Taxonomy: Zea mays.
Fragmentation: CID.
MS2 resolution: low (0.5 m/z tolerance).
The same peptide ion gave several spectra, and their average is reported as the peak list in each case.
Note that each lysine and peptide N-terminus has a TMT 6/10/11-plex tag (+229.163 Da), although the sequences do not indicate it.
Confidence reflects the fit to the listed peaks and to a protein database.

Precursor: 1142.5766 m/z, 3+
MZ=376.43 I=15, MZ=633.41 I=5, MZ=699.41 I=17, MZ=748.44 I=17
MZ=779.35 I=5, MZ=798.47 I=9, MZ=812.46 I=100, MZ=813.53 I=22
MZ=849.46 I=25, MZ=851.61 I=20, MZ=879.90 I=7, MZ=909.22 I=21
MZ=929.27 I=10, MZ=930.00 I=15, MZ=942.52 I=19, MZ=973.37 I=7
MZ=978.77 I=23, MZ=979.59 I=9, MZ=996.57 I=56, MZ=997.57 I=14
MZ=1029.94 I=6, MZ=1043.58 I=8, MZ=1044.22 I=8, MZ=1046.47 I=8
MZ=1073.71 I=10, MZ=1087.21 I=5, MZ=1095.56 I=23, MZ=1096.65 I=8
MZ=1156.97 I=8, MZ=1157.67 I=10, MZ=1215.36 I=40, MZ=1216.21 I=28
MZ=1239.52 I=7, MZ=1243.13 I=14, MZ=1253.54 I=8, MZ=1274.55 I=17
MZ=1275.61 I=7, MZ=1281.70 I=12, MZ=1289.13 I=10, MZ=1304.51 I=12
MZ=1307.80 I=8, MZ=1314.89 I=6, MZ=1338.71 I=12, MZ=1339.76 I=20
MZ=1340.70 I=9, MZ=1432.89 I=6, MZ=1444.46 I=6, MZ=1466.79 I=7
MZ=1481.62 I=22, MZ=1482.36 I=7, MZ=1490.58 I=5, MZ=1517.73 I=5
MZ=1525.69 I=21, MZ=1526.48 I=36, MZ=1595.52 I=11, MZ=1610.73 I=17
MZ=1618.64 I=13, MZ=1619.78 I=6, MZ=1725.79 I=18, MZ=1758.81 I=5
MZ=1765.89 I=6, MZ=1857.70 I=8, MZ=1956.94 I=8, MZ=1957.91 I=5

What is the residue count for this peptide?
It contains 27 residues.

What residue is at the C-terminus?
Lysine (K)

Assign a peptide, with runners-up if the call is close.
- NPEEIPWGSVGAEYVVESTGVFTDQEK | 0.99

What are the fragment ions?
- y1, 376.43
- y3, 633.41
- b4, 699.41
- y4, 748.44
- b13++, 798.47
- b5, 812.46
- b5 isotope, 813.53
- y5, 849.46
- b14++, 879.90
- y6, 996.57
- y6 isotope, 997.57
- b17++, 1043.58
- b18++, 1087.21
- y7 or b7, 1095.56
- b21++, 1215.36
- b9, 1239.52
- y9, 1253.54
- b22++, 1289.13
- y22++, 1307.80
- b10, 1338.71
- b23++, 1339.76
- y10, 1340.70
- b12, 1466.79
- b26++, 1525.69
- b14, 1758.81
- b16, 1956.94
- b16 isotope, 1957.91

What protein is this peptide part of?
Glyceraldehyde-3-phosphate dehydrogenase 3, cytosolic (GAPC3, Q43247), residues 83 to 109.

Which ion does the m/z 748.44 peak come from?
Peak at m/z 748.44, assigned y4: the last 4 residues (DQEK), charge 1+.

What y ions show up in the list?
y1, y3, y4, y5, y6, y9, y10 and y22.